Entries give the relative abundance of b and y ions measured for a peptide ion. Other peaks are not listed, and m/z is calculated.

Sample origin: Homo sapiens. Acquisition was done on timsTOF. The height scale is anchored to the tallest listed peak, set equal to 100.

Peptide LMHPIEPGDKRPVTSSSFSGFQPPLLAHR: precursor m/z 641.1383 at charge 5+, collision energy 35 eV
312.178 30 y2
353.722 22 y6^2
382.191 28 b3
383.215 15 y3
402.248 25 y7^2
409.715 32 b7^2
479.243 11 b4
496.299 11 y4
592.328 13 b5
609.383 17 y5
637.837 27 b11^2
706.436 34 y6
721.370 20 b6
772.404 19 y14^2
803.489 100 y7
873.454 15 b16^2
875.444 10 b8
916.970 16 b17^2
931.547 7 y8
990.471 11 b9
990.504 16 b18^2
1062.531 34 b20^2
1106.603 6 y20^2
1200.094 28 b22^2

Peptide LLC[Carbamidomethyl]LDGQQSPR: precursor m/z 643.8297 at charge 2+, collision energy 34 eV
359.204 20 y3
387.206 40 b3
487.262 23 y4
500.290 35 b4
615.317 23 b5
615.321 16 y5
672.339 41 b6
672.342 100 y6
787.369 39 y7
800.397 19 b7
900.453 52 y8
928.456 13 b8
1015.488 29 b9
1060.484 29 y9
1173.568 32 y10

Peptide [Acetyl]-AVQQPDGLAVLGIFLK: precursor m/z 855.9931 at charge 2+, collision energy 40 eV
213.123 79 b2
260.197 100 y2
341.182 56 b3
407.265 59 y3
469.241 86 b4
520.349 57 y4
566.293 31 b5
577.371 80 y5
690.455 47 y6
738.342 32 b7
789.523 40 y7
851.426 53 b8
860.560 56 y8
973.644 34 y9
1021.531 38 b10
1030.666 21 y10
1145.693 25 y11
1191.637 21 b12
1242.746 75 y12
1304.721 52 b13
1370.804 40 y13
1498.863 19 y14

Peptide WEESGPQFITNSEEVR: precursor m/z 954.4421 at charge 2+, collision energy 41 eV
274.187 50 y2
316.129 36 b2
445.172 67 b3
532.204 34 b4
532.273 100 y4
589.225 46 b5
619.305 83 y5
686.278 73 b6
733.348 38 y6
814.337 42 b7
834.395 88 y7
947.479 34 y8
961.405 55 b8
1074.489 20 b9
1094.548 82 y9
1175.537 18 b10
1319.659 53 y11
1376.680 36 y12
1463.713 27 y13

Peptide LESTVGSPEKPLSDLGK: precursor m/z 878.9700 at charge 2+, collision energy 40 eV
317.218 71 y3
431.214 100 b4
519.277 40 y5
729.414 92 y7
900.431 40 b9
1170.636 33 y11
1227.658 50 y12

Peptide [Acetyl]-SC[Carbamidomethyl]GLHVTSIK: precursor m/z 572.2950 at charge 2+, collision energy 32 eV
260.197 53 y2
290.081 46 b2
347.102 47 b3
347.229 65 y3
448.277 50 y4
460.186 31 b4
547.345 33 y5
597.245 49 b5
684.404 37 y6
696.313 74 b6
797.361 84 b7
797.488 56 y7
854.509 87 y8
884.393 100 b8
997.477 28 b9
1014.540 41 y9

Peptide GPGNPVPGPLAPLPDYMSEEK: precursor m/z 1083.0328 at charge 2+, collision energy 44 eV
276.155 24 y2
326.146 100 b4
522.267 97 b6
619.320 47 b7
623.271 81 y5
676.341 41 b8
786.334 57 y6
886.478 43 b10
957.515 41 b11
998.414 76 y8
1167.652 38 b13
1208.550 40 y10
1279.588 32 y11
1489.724 35 y13
1643.799 42 y15

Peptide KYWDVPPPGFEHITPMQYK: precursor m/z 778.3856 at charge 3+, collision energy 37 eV
292.166 91 b2
310.176 65 y2
384.191 92 y6^2
395.200 97 b6^2
478.245 56 b3
509.263 67 y8^2
573.784 100 y9^2
593.272 35 b4
647.318 29 y10^2
666.328 24 y5
692.340 33 b5
724.356 100 y12^2
727.349 28 b12^2
767.376 17 y6
772.882 78 y13^2
783.891 68 b13^2
789.393 33 b6
821.408 94 y14^2
834.414 61 b14^2
870.943 52 y15^2
880.460 64 y7
886.446 40 b7
928.456 68 y16^2
948.461 44 b16^2
1012.490 92 b17^2
1017.519 26 y8
1021.496 35 y17^2
1040.520 35 b9
1094.022 55 b18^2
1103.027 27 y18^2
1146.561 23 y9
1187.588 37 b10
1293.630 29 y10
1316.631 25 b11
1350.651 24 y11
1447.704 22 y12

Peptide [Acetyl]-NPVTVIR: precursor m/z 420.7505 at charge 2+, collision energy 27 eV
288.203 80 y2
353.182 62 b3
387.271 54 y3
488.319 100 y4
553.298 67 b5
666.382 42 b6

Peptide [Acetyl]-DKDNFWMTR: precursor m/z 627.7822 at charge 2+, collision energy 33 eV
276.167 20 y2
286.140 48 b2
401.167 27 b3
407.207 78 y3
515.210 43 b4
593.286 100 y4
662.278 37 b5
740.355 84 y5
848.357 11 b6
854.398 35 y6
969.425 45 y7
979.398 13 b7